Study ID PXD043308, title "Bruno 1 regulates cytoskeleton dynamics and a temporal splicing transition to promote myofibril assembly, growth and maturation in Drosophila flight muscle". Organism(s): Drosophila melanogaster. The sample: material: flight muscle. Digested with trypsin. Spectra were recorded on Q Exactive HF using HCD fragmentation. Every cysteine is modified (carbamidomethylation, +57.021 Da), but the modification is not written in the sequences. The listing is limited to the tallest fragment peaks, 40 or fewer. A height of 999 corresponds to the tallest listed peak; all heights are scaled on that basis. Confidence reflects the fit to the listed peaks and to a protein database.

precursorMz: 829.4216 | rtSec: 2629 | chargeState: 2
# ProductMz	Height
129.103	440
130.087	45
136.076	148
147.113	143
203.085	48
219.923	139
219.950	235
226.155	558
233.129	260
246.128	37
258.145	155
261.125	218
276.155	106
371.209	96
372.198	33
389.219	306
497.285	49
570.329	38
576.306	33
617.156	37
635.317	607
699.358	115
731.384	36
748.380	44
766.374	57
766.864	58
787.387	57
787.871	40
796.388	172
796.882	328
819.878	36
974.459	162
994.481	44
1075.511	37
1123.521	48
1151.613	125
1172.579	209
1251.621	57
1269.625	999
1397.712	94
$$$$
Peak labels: y11 (1269.625); y11++ (635.317); internal PK (226.155); y1-H2O (129.103); b3 (389.219); a2 (233.129); b2 (261.125); y10 (1172.579); y8 (974.459); y2-H2O (258.145); Imm-Y (136.076); y1 (147.113); y12++ (699.358); y2 (276.155); b3-H2O (371.209); y12 (1397.712); y11-H2O (1251.621); y1-NH3 (130.087); y6 (748.380); y9 (1075.511); b3-NH3 (372.198)
Putative peptide: YPKPPTPELTEEEK (confidence 99%)
PTMs: none
Calculated monoisotopic mass: 1656.8247 Da
Intensity explained: 75%
Residues whose order the peaks leave open: Y1-P2, P7-E8, L9-E12